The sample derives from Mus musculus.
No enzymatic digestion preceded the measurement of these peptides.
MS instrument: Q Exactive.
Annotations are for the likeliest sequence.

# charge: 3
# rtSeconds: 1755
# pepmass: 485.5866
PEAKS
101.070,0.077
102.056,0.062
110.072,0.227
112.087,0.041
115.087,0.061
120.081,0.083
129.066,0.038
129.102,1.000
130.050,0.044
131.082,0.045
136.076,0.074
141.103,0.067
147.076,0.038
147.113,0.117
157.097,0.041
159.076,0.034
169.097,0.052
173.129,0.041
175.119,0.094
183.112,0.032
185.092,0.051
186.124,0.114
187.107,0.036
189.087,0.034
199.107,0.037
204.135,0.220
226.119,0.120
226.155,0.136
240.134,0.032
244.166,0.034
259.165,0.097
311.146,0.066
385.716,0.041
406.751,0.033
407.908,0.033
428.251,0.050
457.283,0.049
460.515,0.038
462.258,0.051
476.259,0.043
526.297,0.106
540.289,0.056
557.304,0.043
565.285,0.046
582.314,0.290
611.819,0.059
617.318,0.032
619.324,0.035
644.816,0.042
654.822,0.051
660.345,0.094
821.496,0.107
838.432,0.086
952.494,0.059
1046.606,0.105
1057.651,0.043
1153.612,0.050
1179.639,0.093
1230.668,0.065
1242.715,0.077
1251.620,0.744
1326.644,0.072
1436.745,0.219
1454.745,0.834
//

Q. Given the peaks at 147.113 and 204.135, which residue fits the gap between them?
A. Between the peaks lies a gap of 57.022, matching glycine (G), for which the residue mass is 57.021.

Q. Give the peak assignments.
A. 147.11 [y1 +K], 204.14 [y2 +G], 617.32 [y6], 582.31 [b5], 838.43 [b7 +QQ], 476.26 [b8++ +L], 540.29 [b9++ +Q], 1251.62 [b11 +GD], 654.82 [b12++ +G], 129.10 [y1-H2O], 186.12 [y2-H2O], 187.11 [y2-NH3], 565.29 [b5-NH3], 1454.75 [precursor], 101.07 [immonium Q], 112.09 [immonium R-NH3]

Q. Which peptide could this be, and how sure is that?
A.
1) GRRPDQQLQGDGK	99%

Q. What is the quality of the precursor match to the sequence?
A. The calculated m/z comes out at 485.5868, for an error of -0.4 ppm.

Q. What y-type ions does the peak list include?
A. y1, y2 and y6.

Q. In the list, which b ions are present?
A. b5, b7, b8, b9, b11 and b12.

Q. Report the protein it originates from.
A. SERPINE1 mRNA-binding protein 1 (Serbp1, Q9CY58), residues 110 to 122.